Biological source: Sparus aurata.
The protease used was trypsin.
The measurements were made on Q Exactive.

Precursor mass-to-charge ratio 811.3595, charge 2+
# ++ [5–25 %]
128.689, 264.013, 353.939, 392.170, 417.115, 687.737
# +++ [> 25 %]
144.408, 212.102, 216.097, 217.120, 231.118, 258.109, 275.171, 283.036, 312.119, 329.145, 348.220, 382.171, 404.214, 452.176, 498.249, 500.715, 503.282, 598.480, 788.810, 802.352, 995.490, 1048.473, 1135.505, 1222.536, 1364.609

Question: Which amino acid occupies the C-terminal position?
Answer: It is lysine (K).

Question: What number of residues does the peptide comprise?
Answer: 16 amino acid residues.

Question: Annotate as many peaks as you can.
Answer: 312.119 -> b3-NH3, 329.145 -> b3, 275.171 -> y3, 1048.473 -> y10, 802.352 -> parent-H2O++, 258.109 -> b2, 1222.536 -> y12, 1364.609 -> y14, 382.171 -> b4-H2O, 404.214 -> y4, 1135.505 -> y11, 503.282 -> y5

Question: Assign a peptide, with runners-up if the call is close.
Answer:
* QEAASSGEQC[Carbamidomethyl]AVEAGK - 99%

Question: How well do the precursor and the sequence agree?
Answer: Error -0.3 ppm vs. calculated m/z 811.3598.

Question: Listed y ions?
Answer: y3, y4, y5, y10, y11, y12 and y14.

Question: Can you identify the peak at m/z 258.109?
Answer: mz=258.109; ion=b2; description=the first 2 residues (QE), charge 1+

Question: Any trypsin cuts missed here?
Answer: None present.